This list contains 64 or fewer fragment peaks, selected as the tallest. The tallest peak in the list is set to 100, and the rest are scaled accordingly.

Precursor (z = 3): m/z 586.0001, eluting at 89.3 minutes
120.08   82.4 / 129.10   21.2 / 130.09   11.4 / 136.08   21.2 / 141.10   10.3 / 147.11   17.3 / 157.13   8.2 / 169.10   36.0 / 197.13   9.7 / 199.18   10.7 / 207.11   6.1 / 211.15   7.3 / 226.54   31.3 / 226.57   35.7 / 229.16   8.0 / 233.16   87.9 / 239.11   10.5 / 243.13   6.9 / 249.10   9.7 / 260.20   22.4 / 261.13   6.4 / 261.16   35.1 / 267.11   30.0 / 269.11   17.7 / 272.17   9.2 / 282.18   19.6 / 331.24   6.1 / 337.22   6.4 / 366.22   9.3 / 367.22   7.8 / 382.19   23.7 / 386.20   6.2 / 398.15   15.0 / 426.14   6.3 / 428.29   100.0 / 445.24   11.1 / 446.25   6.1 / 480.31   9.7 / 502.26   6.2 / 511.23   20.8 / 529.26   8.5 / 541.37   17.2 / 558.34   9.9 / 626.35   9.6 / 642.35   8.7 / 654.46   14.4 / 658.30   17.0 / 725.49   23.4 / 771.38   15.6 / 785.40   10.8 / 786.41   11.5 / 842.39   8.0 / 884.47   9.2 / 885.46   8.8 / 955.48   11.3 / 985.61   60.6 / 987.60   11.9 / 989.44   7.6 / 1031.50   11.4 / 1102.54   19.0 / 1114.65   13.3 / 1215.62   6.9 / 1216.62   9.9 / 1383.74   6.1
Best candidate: IFLMHEPYALLPAIK - secure, 99%
PTMs: none; Protein match: Phosphoesterase (CBS1_10060, A0ABX5QUK5); Protein positions: 94-108; Organism: Fervidobacterium changbaicum; Neutral mass: 1754.978 Da
Interpreted peaks:
* 120.08 = immonium F
* 129.10 = y1-H2O
* 130.09 = y1-NH3
* 136.08 = immonium Y
* 141.10 = internal-PA-CO
* 147.11 = y1
* 169.10 = internal-PA
* 211.15 = internal-LP
* 233.16 = a2
* 239.11 = internal-HE-CO
* 249.10 = internal-HE-H2O
* 260.20 = y2
* 261.16 = b2
* 267.11 = internal-HE
* 269.11 = internal-MH
* 282.18 = internal-LPA
* 331.24 = y3
* 382.19 = internal-LMH
* 386.20 = b6^2+
* 398.15 = internal-MHE
* 428.29 = y4
* 445.24 = internal-PYAL
* 511.23 = internal-LMHE
* 529.26 = internal-FLMH
* 541.37 = y5
* 626.35 = y11^2+
* 642.35 = b5
* 654.46 = y6
* 725.49 = y7
* 771.38 = b6
* 985.61 = y9
* 1031.50 = b8
* 1102.54 = b9
* 1114.65 = y10
* 1215.62 = b10
* 1216.62 = b10 isotope

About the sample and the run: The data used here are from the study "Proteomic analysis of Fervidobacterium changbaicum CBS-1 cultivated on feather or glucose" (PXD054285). Sample source (organism): Fervidobacterium changbaicum. The sample: strain: CBS-1; genome: CP026721. Protease for the digest: trypsin. MS instrument: Orbitrap Exploris 480.